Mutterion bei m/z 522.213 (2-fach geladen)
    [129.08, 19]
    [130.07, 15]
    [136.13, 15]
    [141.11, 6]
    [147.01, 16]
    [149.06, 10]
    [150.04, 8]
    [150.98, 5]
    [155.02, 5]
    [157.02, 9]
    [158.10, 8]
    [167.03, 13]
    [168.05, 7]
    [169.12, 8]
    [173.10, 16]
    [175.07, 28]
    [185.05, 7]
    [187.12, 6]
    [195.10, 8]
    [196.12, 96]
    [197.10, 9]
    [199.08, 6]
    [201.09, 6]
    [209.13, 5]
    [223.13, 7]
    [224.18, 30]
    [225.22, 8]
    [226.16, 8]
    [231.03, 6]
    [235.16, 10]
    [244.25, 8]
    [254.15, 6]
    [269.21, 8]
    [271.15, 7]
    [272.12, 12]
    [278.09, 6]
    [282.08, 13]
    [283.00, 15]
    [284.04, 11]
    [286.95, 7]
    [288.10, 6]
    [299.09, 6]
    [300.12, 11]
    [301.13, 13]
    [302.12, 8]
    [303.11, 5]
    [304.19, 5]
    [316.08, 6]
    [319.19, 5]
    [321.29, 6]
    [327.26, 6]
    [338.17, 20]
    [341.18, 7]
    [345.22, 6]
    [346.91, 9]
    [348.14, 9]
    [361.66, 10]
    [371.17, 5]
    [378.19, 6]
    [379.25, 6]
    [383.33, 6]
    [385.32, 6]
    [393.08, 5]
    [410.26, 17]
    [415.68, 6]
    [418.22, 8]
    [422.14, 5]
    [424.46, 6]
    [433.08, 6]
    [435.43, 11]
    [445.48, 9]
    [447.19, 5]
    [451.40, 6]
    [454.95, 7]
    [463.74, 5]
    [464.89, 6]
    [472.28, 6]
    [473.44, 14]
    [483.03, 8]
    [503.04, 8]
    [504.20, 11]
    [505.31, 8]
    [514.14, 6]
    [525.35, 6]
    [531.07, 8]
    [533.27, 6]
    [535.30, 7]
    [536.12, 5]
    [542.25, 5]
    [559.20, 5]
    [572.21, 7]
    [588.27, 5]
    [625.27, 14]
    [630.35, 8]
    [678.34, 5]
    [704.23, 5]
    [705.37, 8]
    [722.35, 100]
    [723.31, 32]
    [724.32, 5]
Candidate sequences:
1. GS(+79.97)PPGTEYR (prob. 99%)
Modifications: phosphorylation on S2
Molecular formula: C41H63N12O18P
Share of listed intensity explained: 29%
Bonds covered: 5 of 8
Protein: Zinc finger CCCH domain-containing protein 6 (Zc3h6, Q8BYK8)
Residues: 198-206
Species: Mus musculus
Neutral mass: 1042.411 Da
Order not fixed by the main ion series: G1-S2, G5-E7
Ion assignments:
136.13  imm(Y)
157.02  y1-18
175.07  y1
224.18  b3-98
338.17  y2
361.66  y6(2+)
378.19  b5-98
410.26  y7(2+)
473.44  prec-98(2+)
559.20  b6-18
625.27  y5
722.35  y6
723.31  y6 13C

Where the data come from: Species sampled: Mus musculus. Instrument: Orbitrap Fusion Lumos. Fragment m/z values are accurate only to about 0.5.